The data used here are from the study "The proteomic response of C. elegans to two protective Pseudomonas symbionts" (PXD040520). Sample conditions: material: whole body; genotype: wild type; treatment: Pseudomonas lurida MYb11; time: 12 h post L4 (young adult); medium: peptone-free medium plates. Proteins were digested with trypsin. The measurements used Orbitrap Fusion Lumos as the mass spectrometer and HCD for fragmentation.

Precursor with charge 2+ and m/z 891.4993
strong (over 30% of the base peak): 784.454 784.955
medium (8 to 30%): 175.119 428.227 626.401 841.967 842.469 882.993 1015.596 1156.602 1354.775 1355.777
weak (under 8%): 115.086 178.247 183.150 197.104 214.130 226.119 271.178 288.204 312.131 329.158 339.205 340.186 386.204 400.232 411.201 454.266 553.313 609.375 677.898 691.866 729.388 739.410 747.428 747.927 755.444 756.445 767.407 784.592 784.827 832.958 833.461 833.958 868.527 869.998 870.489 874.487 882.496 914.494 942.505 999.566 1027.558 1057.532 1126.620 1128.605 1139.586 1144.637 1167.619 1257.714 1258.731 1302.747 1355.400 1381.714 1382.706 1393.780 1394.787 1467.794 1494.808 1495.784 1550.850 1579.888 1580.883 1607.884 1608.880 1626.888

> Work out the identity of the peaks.
  175.119 y1
  288.204 y2
  626.401 y5
  755.444 y6
  868.527 y7
  1015.596 y8
  1144.637 y9
  1257.714 y10
  1354.775 y11
  677.898 y11^2
  784.454 y13^2
  841.967 y14^2
  428.227 b4
  767.407 b7
  1027.558 b9
  1156.602 b10
  1381.714 b12
  1494.808 b13
  1607.884 b14
  271.178 y2-NH3
  609.375 y5-NH3
  1126.620 y9-H2O
  747.428 y12-NH3^2
  832.958 y14-H2O^2
  833.461 y14-NH3^2
  411.201 b4-NH3
  1139.586 b10-NH3
  400.232 a4
  739.410 a7
  999.566 a9
  1128.605 a10
  1579.888 a14
  882.496 precursor-H2O^2
  882.993 precursor-NH3^2
  214.130 internal GR
  226.119 internal PQ
  329.158 internal N[Deamidated]GR
  339.205 internal PQI
  340.186 internal PLE
  729.388 internal PLEFLE
  747.927 y12-NH3^2 iso1
  784.955 y13^2 iso1
  833.958 y14-NH3^2 iso1
  1355.777 y11 iso1
  1382.706 b12 iso1
  1580.883 a14 iso1

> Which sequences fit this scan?
VN[Deamidated]GRPLEFLEPQILR
Assignment confidence: very high, 99%

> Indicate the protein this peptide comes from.
Small ribosomal subunit protein uS9 (rps-16, Q22054), residues 32 to 46.

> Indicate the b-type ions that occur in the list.
b4, b7, b9, b10, b12, b13 and b14.

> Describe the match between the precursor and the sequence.
Expected m/z 891.4991; deviation +0.3 ppm.

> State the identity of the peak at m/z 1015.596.
m/z 1015.596 is identified as y8, representing the last 8 residues (FLEPQILR), charge 1+.